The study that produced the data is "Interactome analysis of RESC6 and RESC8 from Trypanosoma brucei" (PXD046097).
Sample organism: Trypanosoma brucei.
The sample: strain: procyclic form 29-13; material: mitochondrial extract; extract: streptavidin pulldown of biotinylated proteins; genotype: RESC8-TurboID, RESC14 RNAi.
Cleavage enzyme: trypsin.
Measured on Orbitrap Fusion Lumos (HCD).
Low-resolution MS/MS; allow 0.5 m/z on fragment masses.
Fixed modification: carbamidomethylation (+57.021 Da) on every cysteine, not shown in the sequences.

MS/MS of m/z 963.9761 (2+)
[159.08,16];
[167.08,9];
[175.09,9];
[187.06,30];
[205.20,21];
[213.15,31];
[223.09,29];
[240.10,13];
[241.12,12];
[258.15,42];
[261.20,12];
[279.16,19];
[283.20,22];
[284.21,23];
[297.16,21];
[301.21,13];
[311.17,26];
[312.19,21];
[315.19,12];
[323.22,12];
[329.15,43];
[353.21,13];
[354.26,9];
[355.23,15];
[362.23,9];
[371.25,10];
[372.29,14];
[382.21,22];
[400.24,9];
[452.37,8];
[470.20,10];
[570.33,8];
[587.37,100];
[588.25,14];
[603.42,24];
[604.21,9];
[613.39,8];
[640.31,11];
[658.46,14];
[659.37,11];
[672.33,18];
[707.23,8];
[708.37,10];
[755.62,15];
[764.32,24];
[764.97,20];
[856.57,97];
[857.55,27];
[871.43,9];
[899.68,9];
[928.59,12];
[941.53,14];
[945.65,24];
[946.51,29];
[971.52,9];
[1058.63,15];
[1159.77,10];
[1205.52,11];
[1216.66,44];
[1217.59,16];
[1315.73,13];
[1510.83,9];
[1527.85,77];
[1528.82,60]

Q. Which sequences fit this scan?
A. SVAAAPDVGTSDPTAPQNTK
Est. probability: 0.99
Other contenders: none found

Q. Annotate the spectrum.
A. {"159.08": "a2", "187.06": "b2", "240.10": "b3-H2O", "258.15": "b3", "301.21": "a4", "311.17": "b4-H2O", "329.15": "b4", "362.23": "y3", "372.29": "a5", "382.21": "b5-H2O", "400.24": "b5", "570.33": "y5-NH3", "587.37": "y5", "588.25": "y5 iso1", "640.31": "y6-H2O", "658.46": "y6", "764.32": "y15++", "856.57": "y8", "857.55": "y8 iso1", "971.52": "y9", "1058.63": "y10", "1159.77": "y11", "1216.66": "y12", "1217.59": "y12 iso1", "1315.73": "y13", "1510.83": "y15-NH3", "1527.85": "y15", "1528.82": "y15 iso1"}